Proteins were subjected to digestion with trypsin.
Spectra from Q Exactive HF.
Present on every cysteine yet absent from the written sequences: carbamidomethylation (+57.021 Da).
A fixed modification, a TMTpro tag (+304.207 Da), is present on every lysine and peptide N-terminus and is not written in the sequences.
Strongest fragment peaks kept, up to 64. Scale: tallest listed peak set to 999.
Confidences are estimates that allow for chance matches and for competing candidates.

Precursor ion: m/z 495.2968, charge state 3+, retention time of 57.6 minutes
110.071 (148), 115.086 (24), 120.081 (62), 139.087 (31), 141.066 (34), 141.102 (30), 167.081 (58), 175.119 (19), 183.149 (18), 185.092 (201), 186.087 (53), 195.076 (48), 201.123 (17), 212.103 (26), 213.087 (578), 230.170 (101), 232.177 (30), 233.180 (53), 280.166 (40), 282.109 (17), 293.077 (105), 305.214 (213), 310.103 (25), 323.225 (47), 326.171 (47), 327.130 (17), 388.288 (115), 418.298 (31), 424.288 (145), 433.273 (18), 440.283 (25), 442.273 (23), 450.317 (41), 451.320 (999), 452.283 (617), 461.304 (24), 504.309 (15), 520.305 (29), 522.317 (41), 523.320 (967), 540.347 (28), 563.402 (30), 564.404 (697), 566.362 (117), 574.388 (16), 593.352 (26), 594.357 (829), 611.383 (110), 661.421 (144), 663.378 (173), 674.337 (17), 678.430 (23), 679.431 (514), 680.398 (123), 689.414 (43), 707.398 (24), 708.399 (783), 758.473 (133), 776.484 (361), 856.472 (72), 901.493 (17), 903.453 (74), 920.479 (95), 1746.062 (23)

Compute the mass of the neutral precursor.
Evaluating 3 × (m/z − 1.00728) gives 1482.869 Da.

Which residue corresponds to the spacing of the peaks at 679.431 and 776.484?
Measured gap 97.053 versus residue mass 97.053: a match to proline (P).

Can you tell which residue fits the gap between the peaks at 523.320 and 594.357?
Peak-to-peak difference 71.037; matches alanine (A), residue mass 71.037.

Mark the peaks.
  451.320 y1
  523.320 b2
  594.357 b3
  708.399 b4
  564.404 y2
  452.283 b1
  213.087 PD internal
  679.431 y3
  776.484 y4
  305.214 cleaved tag
  185.092 PD-CO internal
  424.288 a1
  661.421 y3-H2O
  758.473 y4-H2O
  566.362 a3
  920.479 b6
  903.453 b6-NH3
  120.081 imm. F
  186.087 AN internal
  326.171 PDL internal
  212.103 NP internal
  327.130 NPD internal

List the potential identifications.
FAANPDLK, 0.99